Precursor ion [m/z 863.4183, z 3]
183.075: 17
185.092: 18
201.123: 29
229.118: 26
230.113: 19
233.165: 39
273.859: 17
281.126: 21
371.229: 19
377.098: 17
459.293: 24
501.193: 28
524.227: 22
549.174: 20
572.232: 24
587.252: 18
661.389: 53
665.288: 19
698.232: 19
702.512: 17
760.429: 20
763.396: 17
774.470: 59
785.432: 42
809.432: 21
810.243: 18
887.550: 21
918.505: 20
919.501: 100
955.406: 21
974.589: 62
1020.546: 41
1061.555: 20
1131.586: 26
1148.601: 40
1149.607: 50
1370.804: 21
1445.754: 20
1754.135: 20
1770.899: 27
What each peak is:
ion	m/z
y4	459.293
y6 +TT	661.389
y7 +L	774.470
y8 +L	887.550
y9 +S	974.589
y3-NH3	371.229
y15-NH3	1445.754
internal AAS	230.113
internal PGSGSD	501.193
Top hit: FASYC[Carbamidomethyl]LTEPGSGSDAASLLTTAQLK (tentative)
Probably mixed in: QYSTGQSNPTFLIQTPSNSFVLR (3+, m/z 862.44): b6 665.288, y8 919.501, y9 1020.546, y10 1148.601

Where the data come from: Sample species: Dicentrarchus labrax. Experimental condition: material: liver; time: 85 days of feeding. Proteolysis was carried out with trypsin. Spectra from Q Exactive.